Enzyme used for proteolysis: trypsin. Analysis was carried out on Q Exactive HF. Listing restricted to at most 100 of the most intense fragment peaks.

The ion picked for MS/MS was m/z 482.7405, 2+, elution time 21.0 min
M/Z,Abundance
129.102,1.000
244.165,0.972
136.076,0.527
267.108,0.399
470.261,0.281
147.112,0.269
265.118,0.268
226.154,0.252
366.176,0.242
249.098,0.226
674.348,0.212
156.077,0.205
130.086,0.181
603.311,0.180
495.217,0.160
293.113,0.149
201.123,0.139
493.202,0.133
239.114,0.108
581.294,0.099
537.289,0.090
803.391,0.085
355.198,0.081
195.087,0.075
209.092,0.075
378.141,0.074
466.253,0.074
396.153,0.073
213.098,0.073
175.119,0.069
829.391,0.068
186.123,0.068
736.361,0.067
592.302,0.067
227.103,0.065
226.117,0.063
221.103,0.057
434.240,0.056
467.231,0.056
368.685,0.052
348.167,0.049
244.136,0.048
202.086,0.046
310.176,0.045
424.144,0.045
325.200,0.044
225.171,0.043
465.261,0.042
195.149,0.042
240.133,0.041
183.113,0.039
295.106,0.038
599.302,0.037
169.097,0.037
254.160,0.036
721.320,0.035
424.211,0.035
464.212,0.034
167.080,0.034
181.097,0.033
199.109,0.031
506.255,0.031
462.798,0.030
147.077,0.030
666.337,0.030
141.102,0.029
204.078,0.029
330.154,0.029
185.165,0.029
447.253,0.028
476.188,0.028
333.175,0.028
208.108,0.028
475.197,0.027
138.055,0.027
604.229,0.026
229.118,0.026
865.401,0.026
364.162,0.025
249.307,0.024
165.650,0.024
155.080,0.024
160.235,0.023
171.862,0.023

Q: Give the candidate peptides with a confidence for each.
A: VEHEPEPK
Posterior probability: 99%
Other candidates: nothing close

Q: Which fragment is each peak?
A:
129.102 y1-18
130.086 y1-17
147.112 y1
201.123 a2
226.154 y2-18
229.118 b2
244.165 y2
348.167 b3-18
355.198 y3-18
364.162 internal HEP
366.176 b3
368.685 y6^2
378.141 internal EHE-18
396.153 internal EHE
470.261 y4
493.202 internal EHEP
495.217 b4
581.294 y5-18
599.302 y5
721.320 b6
736.361 y6
865.401 y7

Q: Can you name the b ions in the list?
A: b2, b3, b4 and b6.

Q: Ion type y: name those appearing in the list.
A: y1, y2, y4, y5, y6 and y7.

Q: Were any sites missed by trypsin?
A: Missed sites: 0.

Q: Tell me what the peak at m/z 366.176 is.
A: m/z 366.176, ion b3, the first 3 residues (VEH), charge 1+.